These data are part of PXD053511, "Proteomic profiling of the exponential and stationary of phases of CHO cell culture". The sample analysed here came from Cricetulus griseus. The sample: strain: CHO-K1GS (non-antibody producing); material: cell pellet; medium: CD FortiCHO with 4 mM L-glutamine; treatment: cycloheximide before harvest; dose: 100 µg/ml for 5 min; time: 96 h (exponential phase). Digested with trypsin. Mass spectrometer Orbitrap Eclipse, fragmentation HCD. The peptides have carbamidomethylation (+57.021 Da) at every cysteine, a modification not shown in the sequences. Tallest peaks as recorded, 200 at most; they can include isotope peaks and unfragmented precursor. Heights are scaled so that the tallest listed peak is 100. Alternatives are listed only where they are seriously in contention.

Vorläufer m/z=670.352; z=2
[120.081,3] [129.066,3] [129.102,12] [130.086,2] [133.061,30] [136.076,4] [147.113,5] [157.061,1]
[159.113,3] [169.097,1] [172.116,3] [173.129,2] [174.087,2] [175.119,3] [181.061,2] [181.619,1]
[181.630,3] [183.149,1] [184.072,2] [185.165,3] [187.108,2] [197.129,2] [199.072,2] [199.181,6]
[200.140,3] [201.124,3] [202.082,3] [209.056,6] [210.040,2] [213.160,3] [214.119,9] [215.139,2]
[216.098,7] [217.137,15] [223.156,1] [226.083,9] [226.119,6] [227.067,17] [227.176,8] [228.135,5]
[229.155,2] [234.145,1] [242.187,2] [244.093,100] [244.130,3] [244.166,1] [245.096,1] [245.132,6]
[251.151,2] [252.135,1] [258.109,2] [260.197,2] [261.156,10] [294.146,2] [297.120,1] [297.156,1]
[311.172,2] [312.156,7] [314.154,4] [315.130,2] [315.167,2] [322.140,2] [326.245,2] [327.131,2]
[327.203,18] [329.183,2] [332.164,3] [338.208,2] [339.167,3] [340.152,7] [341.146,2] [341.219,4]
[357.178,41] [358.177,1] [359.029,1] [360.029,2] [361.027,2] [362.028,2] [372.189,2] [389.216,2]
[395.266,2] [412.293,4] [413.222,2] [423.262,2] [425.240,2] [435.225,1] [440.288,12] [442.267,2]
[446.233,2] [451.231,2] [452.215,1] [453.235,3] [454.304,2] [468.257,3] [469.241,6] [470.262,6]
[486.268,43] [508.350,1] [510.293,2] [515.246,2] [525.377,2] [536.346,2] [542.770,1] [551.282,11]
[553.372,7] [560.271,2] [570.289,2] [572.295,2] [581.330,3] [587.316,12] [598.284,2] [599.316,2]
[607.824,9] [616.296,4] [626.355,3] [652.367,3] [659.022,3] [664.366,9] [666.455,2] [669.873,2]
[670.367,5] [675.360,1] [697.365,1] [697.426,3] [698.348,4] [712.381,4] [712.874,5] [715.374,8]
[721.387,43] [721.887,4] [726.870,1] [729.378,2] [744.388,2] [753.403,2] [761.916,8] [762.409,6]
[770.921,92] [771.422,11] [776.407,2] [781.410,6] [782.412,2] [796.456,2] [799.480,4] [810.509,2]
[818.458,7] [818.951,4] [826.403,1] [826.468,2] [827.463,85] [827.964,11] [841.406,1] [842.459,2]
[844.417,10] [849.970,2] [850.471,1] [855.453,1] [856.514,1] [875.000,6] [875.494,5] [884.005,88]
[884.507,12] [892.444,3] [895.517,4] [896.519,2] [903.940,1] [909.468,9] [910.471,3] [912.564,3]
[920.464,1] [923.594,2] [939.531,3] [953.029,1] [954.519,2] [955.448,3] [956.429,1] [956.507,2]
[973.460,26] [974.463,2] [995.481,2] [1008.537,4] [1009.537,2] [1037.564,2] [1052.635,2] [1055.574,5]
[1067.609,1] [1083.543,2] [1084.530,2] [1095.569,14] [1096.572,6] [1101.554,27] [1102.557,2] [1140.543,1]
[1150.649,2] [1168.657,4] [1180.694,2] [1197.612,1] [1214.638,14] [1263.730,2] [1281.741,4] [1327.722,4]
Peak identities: 129.102 (y1-18); 130.086 (y1-17); 136.076 (imm(Y)); 147.113 (y1); 217.137 (a2); 242.187 (y2-18); 245.132 (b2); 260.197 (y2); 314.154 (b3-18); 332.164 (b3); 413.222 (b4-18); 423.262 (y3); 446.233 (y8-18^2+); 510.293 (y4); 581.330 (y5); 652.367 (y6); 781.410 (y7); 782.412 (y7 M+1); 892.444 (y8-17); 909.468 (y8); 910.471 (y8 M+1); 1008.537 (y9); 1009.537 (y9 M+1); 1095.569 (y10); 1096.572 (y10 M+1)
Candidate: MLSVQEAASYLK
Probability correct: 90%
Close rivals: nothing close
PTMs: none; Elemental formula: C59H98N14O19S; Matched intensity: 9%; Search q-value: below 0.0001; Measured neutral mass: 1338.689 Da
Looks chimeric with: DQLIVNLLKEEQTPQNK/3 at m/z 670.70, with 244.093 (b2); 261.156 (y2); 357.178 (b3); 389.216 (y3); 470.262 (b4); 486.268 (y4); 587.316 (y5); 715.374 (y6); 796.456 (b7); 844.417 (y7); 973.460 (y8); 1101.554 (y9); 1214.638 (y10); 1327.722 (y11)